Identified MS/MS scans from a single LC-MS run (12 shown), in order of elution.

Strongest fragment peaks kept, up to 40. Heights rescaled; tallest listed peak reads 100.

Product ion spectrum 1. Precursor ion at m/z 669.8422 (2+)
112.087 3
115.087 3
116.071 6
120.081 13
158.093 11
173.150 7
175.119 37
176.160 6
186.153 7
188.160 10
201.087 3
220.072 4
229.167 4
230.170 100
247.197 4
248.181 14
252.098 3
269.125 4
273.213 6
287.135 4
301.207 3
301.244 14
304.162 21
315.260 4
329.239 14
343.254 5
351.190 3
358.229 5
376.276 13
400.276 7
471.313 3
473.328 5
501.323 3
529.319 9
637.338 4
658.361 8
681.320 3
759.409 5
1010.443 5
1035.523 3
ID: (+229.16)-VAEETFEER
Est. probability: 99%
Alternatives: none close
Backbone bonds with an ion: 7 of 8; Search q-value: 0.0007; Species: Emiliania huxleyi
Peak assignments: Imm-R-NH3 at 112.087, Imm-F at 120.081, y1-NH3 at 158.093, y1 at 175.119, internal AE at 201.087, whole tag at 230.170, y2-NH3 at 287.135, a1 at 301.244, y2 at 304.162, b1 at 329.239, b2 at 400.276, a3 at 501.323, b3 at 529.319, b4 at 658.361, y5 at 681.320, b5 at 759.409, y8 at 1010.443, b7 at 1035.523

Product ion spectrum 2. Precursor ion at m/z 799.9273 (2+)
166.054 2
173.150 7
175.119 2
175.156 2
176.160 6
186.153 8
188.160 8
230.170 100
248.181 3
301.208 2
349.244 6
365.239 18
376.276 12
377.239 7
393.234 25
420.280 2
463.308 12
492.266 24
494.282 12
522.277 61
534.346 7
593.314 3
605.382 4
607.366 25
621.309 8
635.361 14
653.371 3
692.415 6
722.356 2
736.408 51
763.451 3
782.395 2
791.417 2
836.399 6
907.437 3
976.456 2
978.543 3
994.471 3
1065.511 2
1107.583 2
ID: (+229.16)-FDETNASAASK(+229.16)
Est. probability: 99%
Alternatives: none close
Backbone bonds with an ion: 10 of 10; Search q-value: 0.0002
Peak assignments: whole tag at 230.170, a1 at 349.244, y1 at 376.276, b1 at 377.239, y2 at 463.308, b2 at 492.266, y3 at 534.346, a3 at 593.314, y4 at 605.382, b3 at 621.309, y5 at 692.415, b4 at 722.356, y6 at 763.451, precursor-NH3(2+) at 791.417, b5 at 836.399, b6 at 907.437, b7-H2O at 976.456, y8 at 978.543, b7 at 994.471, b8 at 1065.511, y9 at 1107.583

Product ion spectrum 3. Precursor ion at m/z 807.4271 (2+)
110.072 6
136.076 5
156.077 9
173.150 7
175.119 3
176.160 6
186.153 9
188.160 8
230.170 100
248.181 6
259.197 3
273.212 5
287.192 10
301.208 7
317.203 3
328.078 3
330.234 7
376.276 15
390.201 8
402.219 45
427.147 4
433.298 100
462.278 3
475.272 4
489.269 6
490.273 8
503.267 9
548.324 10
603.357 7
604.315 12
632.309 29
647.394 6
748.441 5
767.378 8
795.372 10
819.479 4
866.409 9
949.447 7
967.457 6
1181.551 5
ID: (+229.16)-GDTEYATVDGK(+229.16)
Est. probability: 99%
Alternatives: none close
Backbone bonds with an ion: 10 of 10; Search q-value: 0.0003
Peak assignments: Imm-Y at 136.076, whole tag at 230.170, a1 at 259.197, b1 at 287.192, y1 at 376.276, b2 at 402.219, y2 at 433.298, a3 at 475.272, b3 at 503.267, y3 at 548.324, a4 at 604.315, b4 at 632.309, y4 at 647.394, y5 at 748.441, a5 at 767.378, b5 at 795.372, y6 at 819.479, b6 at 866.409, b7-H2O at 949.447, b7 at 967.457, b9 at 1181.551

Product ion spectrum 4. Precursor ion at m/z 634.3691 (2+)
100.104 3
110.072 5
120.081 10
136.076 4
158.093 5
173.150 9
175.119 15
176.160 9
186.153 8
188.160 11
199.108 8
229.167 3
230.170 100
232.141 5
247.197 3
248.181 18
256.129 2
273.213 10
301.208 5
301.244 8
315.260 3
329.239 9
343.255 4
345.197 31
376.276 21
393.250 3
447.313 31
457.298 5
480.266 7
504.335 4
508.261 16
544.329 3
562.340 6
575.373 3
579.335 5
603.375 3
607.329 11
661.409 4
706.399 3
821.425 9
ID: (+229.16)-DYVVDAK(+229.16)
Est. probability: 99%
Alternatives: none close
Backbone bonds with an ion: 6 of 6; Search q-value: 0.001
Peak assignments: Imm-Y at 136.076, whole tag at 230.170, b1 at 345.197, y1 at 376.276, y2 at 447.313, a2 at 480.266, b2 at 508.261, y3-H2O at 544.329, y3 at 562.340, a3 at 579.335, b3 at 607.329, y4 at 661.409, b4 at 706.399, b5 at 821.425

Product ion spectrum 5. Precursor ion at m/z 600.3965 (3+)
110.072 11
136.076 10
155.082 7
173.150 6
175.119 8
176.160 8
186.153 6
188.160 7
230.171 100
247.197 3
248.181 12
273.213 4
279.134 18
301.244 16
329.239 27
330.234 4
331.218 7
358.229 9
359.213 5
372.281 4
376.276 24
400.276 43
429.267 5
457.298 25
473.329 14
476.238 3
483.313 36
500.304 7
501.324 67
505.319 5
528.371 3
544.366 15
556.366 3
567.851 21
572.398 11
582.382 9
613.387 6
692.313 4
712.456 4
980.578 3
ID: (+229.16)-QAALVVSK(+229.16)PAK(+229.16)
Est. probability: 90%
Alternatives: none close
Backbone bonds with an ion: 7 of 10; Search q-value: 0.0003
Peak assignments: whole tag at 230.171, a1 at 330.234, b1 at 358.229, y1 at 376.276, b2 at 429.267, b3 at 500.304, y3 at 544.366, b4 at 613.387, b5 at 712.456

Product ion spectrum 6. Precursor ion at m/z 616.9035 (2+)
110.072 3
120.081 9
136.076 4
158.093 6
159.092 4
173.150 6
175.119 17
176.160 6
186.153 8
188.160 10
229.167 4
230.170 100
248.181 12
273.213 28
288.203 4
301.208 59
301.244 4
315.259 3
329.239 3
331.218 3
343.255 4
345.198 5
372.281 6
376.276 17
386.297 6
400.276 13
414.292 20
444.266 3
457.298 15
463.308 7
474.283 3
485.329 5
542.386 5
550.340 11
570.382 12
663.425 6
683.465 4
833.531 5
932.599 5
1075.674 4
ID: (+229.16)-AVGLLSSK(+229.16)
Est. probability: 99%
Alternatives: none close
Backbone bonds with an ion: 7 of 7; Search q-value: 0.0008; Species: Emiliania huxleyi
Peak assignments: whole tag at 230.170, a1 at 273.213, b1 at 301.208, a2 at 372.281, y1 at 376.276, b2 at 400.276, b3 at 457.298, y2 at 463.308, a4 at 542.386, y3 at 550.340, b4 at 570.382, y4 at 663.425, b5 at 683.465, y6 at 833.531, y7 at 932.599

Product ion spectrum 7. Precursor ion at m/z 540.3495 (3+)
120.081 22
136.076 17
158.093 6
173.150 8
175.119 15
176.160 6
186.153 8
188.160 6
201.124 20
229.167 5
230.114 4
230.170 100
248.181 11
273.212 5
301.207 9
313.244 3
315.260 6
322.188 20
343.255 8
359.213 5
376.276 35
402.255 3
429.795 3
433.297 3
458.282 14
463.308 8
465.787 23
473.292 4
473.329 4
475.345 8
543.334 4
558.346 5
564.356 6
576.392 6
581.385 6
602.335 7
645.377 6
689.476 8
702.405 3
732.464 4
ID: (+229.16)-LDK(+229.16)DLTVK(+229.16)
Est. probability: 99%
Alternatives: none close
Backbone bonds with an ion: 6 of 7; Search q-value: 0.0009
Peak assignments: whole tag at 230.170, a1 at 315.260, b1 at 343.255, y1 at 376.276, b2 at 458.282, b4(2+) at 465.787, y2 at 475.345, y3 at 576.392, y6(2+) at 581.385, y4 at 689.476

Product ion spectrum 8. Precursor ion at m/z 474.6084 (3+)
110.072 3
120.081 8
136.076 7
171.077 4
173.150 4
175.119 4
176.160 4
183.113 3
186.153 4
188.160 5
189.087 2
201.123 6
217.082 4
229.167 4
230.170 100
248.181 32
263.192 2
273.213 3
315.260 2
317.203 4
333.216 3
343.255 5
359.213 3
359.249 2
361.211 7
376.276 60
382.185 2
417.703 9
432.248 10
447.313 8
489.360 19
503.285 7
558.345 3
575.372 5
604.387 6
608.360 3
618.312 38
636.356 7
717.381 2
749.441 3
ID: (+229.16)-MAADVTDLK(+229.16)
Est. probability: 99%
Alternatives: none close
Backbone bonds with an ion: 8 of 8; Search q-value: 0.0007
Peak assignments: whole tag at 230.170, a1 at 333.216, y1-NH3 at 359.249, b1 at 361.211, y1 at 376.276, b2 at 432.248, y2 at 489.360, b3 at 503.285, y3 at 604.387, b4 at 618.312, b5 at 717.381

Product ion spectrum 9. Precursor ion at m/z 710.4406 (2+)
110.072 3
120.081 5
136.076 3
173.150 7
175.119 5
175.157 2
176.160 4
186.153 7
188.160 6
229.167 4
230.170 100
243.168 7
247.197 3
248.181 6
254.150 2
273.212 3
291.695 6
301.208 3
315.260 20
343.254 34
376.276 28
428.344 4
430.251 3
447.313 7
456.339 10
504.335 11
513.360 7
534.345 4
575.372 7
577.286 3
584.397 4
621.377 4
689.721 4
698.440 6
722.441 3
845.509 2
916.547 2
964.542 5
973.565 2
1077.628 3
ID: (+229.16)-LIGANFAGAK(+229.16)
Est. probability: 99%
Alternatives: none close
Backbone bonds with an ion: 9 of 9; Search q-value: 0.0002; Species: Emiliania huxleyi
Peak assignments: Imm-F at 120.081, whole tag at 230.170, a1 at 315.260, b1 at 343.254, y1 at 376.276, a2 at 428.344, y2 at 447.313, b2 at 456.339, y3 at 504.335, b3 at 513.360, y4 at 575.372, b4 at 584.397, b5 at 698.440, y5 at 722.441, b6 at 845.509, b7 at 916.547, y8 at 964.542, b8 at 973.565, y9 at 1077.628

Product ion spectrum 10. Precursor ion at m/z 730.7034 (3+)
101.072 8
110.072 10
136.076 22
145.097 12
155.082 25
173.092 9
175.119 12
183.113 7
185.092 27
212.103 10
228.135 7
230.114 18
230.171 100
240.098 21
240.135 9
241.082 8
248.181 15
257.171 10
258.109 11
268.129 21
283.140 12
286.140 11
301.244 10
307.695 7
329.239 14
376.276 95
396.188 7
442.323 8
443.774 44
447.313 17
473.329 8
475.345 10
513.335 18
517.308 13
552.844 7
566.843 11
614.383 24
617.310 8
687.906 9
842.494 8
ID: (+42.01)-AATQSEQEVQAYLDTHK(+229.16)
Est. probability: 90%
Alternatives: none close
Backbone bonds with an ion: 6 of 16; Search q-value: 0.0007
Peak assignments: Imm-Q at 101.072, Imm-H at 110.072, Imm-Y at 136.076, b2 at 185.092, whole tag at 230.171, y2(2+) at 257.171, b3-H2O at 268.129, b3 at 286.140, y3(2+) at 307.695, y1 at 376.276, b4-H2O at 396.188, y2 at 513.335, y3 at 614.383, y5 at 842.494

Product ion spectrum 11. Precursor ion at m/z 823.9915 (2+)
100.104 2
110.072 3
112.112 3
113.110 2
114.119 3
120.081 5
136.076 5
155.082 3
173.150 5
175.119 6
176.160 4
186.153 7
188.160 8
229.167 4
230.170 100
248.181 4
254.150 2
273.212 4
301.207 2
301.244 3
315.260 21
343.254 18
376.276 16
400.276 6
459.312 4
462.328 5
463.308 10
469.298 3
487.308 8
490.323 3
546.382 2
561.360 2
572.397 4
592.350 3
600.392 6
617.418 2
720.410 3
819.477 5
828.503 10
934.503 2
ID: (+229.16)-IGSLLDVQESK(+229.16)
Est. probability: 99%
Alternatives: none close
Backbone bonds with an ion: 10 of 10; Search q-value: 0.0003; Species: Emiliania huxleyi
Peak assignments: whole tag at 230.170, a1 at 315.260, b1 at 343.254, y1 at 376.276, b2 at 400.276, a3 at 459.312, y2 at 463.308, b3-H2O at 469.298, b3 at 487.308, a4 at 572.397, y3 at 592.350, b4 at 600.392, y4 at 720.410, y5 at 819.477, b6 at 828.503, y6 at 934.503

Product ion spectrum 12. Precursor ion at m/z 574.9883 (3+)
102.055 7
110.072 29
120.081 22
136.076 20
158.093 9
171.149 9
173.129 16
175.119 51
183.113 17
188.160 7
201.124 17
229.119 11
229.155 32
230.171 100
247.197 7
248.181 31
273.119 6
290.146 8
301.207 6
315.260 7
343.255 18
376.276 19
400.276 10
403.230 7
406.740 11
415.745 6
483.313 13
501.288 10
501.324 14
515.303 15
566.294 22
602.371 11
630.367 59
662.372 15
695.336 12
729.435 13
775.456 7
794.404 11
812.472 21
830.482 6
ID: (+229.16)-LGTEVTVVEYLDR
Est. probability: 99%
Alternatives: none close
Backbone bonds with an ion: 12 of 12; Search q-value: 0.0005; Species: Emiliania huxleyi
Peak assignments: Imm-E at 102.055, Imm-Y at 136.076, y1-NH3 at 158.093, internal VT-CO at 173.129, y1 at 175.119, internal VT-H2O at 183.113, internal VT at 201.124, internal EV at 229.119, whole tag at 230.171, y2-NH3 at 273.119, y2 at 290.146, a1 at 315.260, b1 at 343.255, b2 at 400.276, y3 at 403.230, b3-H2O at 483.313, b3 at 501.324, y4 at 566.294, a4 at 602.371, b4 at 630.367, y5 at 695.336, b5 at 729.435, y6 at 794.404, b6-H2O at 812.472, b6 at 830.482

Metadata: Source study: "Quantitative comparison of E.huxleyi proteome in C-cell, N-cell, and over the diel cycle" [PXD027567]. Organism: Emiliania huxleyi. The peptides come from proteins digested with trypsin. MS instrument: Q Exactive HF | fragmentation: HCD.